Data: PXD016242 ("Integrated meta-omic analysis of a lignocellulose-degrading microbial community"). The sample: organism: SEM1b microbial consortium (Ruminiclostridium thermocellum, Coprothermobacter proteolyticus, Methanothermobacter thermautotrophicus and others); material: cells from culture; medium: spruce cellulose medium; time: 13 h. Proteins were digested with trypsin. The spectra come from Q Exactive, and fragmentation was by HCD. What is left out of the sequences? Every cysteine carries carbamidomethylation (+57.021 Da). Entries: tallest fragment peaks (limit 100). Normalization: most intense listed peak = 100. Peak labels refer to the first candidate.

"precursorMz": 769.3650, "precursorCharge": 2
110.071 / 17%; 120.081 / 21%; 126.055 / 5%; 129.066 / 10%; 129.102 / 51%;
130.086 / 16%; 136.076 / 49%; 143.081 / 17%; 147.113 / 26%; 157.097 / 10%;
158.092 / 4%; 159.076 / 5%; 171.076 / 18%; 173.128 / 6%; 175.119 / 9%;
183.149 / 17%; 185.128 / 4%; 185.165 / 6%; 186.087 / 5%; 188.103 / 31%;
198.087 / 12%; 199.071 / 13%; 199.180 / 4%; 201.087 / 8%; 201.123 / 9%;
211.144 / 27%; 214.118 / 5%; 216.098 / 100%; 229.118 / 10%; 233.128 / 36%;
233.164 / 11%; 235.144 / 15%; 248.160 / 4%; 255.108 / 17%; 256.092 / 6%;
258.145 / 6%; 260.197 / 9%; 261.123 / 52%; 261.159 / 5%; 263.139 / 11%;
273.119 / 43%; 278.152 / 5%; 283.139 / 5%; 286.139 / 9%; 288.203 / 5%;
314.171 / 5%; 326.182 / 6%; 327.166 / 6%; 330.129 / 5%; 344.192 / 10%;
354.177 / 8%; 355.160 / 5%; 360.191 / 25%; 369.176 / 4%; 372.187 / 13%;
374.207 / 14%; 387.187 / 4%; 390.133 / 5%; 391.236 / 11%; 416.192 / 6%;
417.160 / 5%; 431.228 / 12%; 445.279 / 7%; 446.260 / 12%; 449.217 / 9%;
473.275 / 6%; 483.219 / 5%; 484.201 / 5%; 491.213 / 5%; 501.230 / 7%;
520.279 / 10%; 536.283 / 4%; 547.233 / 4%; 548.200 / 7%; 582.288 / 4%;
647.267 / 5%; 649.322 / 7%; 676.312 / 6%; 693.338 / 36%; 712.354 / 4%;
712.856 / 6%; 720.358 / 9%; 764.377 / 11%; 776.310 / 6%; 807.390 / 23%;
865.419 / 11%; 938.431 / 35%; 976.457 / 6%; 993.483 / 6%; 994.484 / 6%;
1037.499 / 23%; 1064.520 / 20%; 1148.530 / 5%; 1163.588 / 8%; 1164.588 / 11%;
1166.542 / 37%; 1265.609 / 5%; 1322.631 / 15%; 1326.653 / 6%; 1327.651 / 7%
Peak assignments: 147.113 = y_1, 260.197 = y_2, 391.236 = y_3, 520.279 = y_4, 649.322 = y_5, 720.358 = y_6, 807.390 = y_7, 938.431 = y_8, 1037.499 = y_9, 1166.542 = y_10, 1265.609 = y_11, 1322.631 = y_12, 216.098 = b_2, 273.119 = b_3, 372.187 = b_4, 501.230 = b_5, 129.102 = y_1-H2O, 130.086 = y_1-NH3, 374.207 = y_3-NH3, 1148.530 = y_10-H2O, 198.087 = b_2-H2O, 199.071 = b_2-NH3, 255.108 = b_3-H2O, 256.092 = b_3-NH3, 354.177 = b_4-H2O, 355.160 = b_4-NH3, 483.219 = b_5-H2O, 484.201 = b_5-NH3, 582.288 = b_6-H2O, 188.103 = a_2, 344.192 = a_4, 258.145 = int(TGV), 286.139 = int(GVE), 330.129 = int(AEE), 387.187 = int(TGVE), 390.133 = int(EEM), 417.160 = int(SAEE)
Candidates: {"NTGVEVMSAEEMLK": "confident"}
Modified residues: none; Monoisotopic mass: 1536.7164 Da; Cleavages seen: 12 of 13; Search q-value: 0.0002; Organism: Acetivibrio thermocellus; Residues whose order the peaks leave open: N1-T2
Probable co-eluting peptide: IPYVAQTAPFGNMK, charge 2, m/z 768.90; its peaks: 211.144 = b_2, 278.152 = y_2, 449.217 = y_4, 473.275 = b_4, 693.338 = y_6, 764.377 = y_7, 865.419 = y_8, 993.483 = y_9, 1064.520 = y_10, 1163.588 = y_11, 1326.653 = y_12